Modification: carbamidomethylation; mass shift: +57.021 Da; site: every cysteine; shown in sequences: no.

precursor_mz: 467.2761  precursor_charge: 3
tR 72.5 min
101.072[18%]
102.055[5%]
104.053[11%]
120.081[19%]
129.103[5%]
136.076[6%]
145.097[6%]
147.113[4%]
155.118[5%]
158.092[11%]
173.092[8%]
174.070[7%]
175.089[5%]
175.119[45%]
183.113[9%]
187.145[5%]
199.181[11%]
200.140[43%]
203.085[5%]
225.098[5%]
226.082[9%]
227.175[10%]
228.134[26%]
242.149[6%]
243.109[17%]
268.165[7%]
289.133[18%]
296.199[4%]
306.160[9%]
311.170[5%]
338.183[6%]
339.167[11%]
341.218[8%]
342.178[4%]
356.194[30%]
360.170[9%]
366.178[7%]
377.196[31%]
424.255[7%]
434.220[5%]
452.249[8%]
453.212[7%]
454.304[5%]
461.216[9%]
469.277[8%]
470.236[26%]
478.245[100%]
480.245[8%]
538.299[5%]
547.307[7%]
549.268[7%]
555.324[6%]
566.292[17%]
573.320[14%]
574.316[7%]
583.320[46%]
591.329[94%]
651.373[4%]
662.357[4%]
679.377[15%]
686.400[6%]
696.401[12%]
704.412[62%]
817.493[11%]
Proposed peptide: NLQNLLILTAMR - 0.99
Modifications: none | Formula: C61H110N18O17S | Calculated mass: 1398.8017 Da | Bond coverage: 10 of 11 | Neutral mass: 1398.806 Da
Fragment assignments:
101.072[18%] immonium Q
102.055[5%] ?
104.053[11%] immonium M
120.081[19%] ?
129.103[5%] ?
136.076[6%] ?
145.097[6%] TA-CO internal
147.113[4%] ?
155.118[5%] ?
158.092[11%] y(1)-NH3
173.092[8%] TA internal
174.070[7%] ?
175.089[5%] AM-CO internal
175.119[45%] y(1)
183.113[9%] ?
187.145[5%] ?
199.181[11%] LL-CO internal
200.140[43%] a(2)
203.085[5%] AM internal
225.098[5%] ?
226.082[9%] ?
227.175[10%] LL internal
228.134[26%] b(2)
242.149[6%] LQ internal
243.109[17%] QN internal
268.165[7%] ?
289.133[18%] y(2)-NH3
296.199[4%] ?
306.160[9%] y(2)
311.170[5%] ?
338.183[6%] b(3)-H2O
339.167[11%] b(3)-NH3
341.218[8%] NLL internal
342.178[4%] ?
356.194[30%] b(3)
360.170[9%] y(3)-NH3
366.178[7%] ?
377.196[31%] y(3)
424.255[7%] ?
434.220[5%] ?
452.249[8%] ?
453.212[7%] b(4)-NH3
454.304[5%] NLLI internal
461.216[9%] y(4)-NH3
469.277[8%] LQNL internal
470.236[26%] b(4)
478.245[100%] y(4)
480.245[8%] ?
538.299[5%] ?
547.307[7%] ?
549.268[7%] ?
555.324[6%] a(5)
566.292[17%] b(5)-NH3
573.320[14%] y(5)-H2O
574.316[7%] ?
583.320[46%] b(5)
591.329[94%] y(5)
651.373[4%] ?
662.357[4%] ?
679.377[15%] b(6)-NH3
686.400[6%] y(6)-H2O
696.401[12%] b(6)
704.412[62%] y(6)
817.493[11%] y(7)

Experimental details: Cleaved with trypsin. Tandem mass spectra were obtained by HCD.